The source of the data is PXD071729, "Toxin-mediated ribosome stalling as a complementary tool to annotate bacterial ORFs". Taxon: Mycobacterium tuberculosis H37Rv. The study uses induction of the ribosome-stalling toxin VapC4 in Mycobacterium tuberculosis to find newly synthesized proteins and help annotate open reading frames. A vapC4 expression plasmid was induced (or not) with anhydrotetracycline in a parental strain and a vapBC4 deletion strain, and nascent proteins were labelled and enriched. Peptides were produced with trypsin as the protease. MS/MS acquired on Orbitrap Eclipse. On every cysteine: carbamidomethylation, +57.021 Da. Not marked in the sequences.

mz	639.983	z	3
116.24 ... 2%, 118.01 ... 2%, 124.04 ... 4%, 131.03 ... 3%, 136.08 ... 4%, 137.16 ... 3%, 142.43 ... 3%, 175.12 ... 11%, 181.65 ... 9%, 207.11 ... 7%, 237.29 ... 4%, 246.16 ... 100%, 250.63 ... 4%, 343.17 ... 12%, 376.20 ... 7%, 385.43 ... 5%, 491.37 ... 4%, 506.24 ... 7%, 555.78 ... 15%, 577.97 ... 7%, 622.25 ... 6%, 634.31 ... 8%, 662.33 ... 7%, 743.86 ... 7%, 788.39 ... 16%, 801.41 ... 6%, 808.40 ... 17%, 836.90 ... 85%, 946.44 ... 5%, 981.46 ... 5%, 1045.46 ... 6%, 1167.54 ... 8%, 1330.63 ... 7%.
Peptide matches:
* GERPAAPEFPDRHPDAR, probability 90%
Mods: none
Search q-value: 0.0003
Organism: Mycobacterium tuberculosis
Measured neutral mass: 1916.927 Da
Residues the ladder does not order: G1-R3, P4-E8, F9-D11, H13-D15
Assignments: y1 175.12 | y2 246.16 | b3 343.17 | y6(2+) 376.20 | y9(2+) 555.78 | parent-NH3(3+) 634.31 | b12(2+) 662.33 | y14(2+) 788.39 | b8 808.40 | b15(2+) 836.90 | y8-NH3 946.44 | b11 1167.54